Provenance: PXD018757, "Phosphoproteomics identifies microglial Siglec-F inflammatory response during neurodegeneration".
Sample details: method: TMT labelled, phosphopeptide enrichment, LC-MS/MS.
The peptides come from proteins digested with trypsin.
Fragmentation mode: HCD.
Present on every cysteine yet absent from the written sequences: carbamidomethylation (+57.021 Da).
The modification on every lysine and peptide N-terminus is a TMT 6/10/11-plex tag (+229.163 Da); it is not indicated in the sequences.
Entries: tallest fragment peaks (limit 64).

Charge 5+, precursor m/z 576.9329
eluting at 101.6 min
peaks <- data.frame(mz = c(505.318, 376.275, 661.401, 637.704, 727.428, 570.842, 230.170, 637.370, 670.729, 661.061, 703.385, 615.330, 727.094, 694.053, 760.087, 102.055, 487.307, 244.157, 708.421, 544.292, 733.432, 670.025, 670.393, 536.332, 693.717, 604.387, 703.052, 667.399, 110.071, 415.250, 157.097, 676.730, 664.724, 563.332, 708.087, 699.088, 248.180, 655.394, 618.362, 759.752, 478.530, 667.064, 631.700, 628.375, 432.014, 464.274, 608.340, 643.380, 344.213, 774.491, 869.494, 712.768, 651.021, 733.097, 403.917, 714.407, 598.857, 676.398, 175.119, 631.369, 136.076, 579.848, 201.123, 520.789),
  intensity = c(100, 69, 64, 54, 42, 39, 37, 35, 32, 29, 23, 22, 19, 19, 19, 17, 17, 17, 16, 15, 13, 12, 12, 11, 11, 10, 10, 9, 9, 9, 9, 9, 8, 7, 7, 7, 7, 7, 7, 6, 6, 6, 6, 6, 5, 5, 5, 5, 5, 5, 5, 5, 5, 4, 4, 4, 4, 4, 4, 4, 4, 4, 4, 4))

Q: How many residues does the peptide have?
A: The peptide has 18 residues.

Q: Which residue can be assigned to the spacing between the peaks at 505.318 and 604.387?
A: The residue matching the gap of 99.069 is valine (V), residue mass 99.068.

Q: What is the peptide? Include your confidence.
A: NAEAVKS[Phospho]PEKEGVLGVEK 0.99

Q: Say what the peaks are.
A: y1 = 376.275; y2 = 505.318; y3 = 604.387; y5 = 774.491; b1 = 344.213; b2 = 415.250; b3 = 544.292; b4 = 615.330; b6(2+) = 536.332; b11(3+) = 651.021; b12(3+) = 670.025; b13(3+) = 703.052; b15(3+) = 759.752; y2-H2O = 487.307; y2-H2O(2+) = 244.157; b7-H3PO4(2+) = 570.842; GV internal = 157.097; PEKEGV internal = 869.494; Imm-E = 102.055; tag ion = 230.170; b13(3+)+i = 703.385

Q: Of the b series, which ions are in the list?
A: b1, b2, b3, b4, b6, b11, b12, b13 and b15.